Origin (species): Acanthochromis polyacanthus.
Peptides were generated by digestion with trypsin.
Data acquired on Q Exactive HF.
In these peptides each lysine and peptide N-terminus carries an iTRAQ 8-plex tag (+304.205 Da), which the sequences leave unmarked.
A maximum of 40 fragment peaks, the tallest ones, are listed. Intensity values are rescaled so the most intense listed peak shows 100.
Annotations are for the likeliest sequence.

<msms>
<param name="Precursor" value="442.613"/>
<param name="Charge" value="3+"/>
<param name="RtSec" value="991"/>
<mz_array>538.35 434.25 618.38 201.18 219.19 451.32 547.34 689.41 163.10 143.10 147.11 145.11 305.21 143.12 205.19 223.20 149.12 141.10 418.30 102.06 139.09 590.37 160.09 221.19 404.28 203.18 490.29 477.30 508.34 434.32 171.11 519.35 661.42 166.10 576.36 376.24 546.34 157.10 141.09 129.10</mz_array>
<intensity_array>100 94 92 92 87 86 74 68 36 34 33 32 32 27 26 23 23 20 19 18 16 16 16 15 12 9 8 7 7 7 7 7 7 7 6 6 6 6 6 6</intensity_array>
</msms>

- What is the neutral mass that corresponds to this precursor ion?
  First m/z − 1.00728, then × 3: 1324.817 Da.

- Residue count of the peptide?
  A total of 7 residues.

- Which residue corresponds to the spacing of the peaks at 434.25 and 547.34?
  The gap equals 113.09 and corresponds to leucine or isoleucine (L/I), which has a residue mass of 113.08.

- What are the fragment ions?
  451.32 -> y1+ | 538.35 -> y2+ | 434.25 -> b1+ | 547.34 -> b2+ | 618.38 -> b3+ | 689.41 -> b4+ | 519.35 -> a2+ | 661.42 -> a4+ | 143.12 -> int AV-CO | 171.11 -> int AV | 102.06 -> imm. E | 305.21 -> whole tag

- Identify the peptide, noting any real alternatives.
  EIAAVSK, firm, 99%

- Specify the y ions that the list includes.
  y1 and y2.

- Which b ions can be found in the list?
  b1, b2, b3 and b4.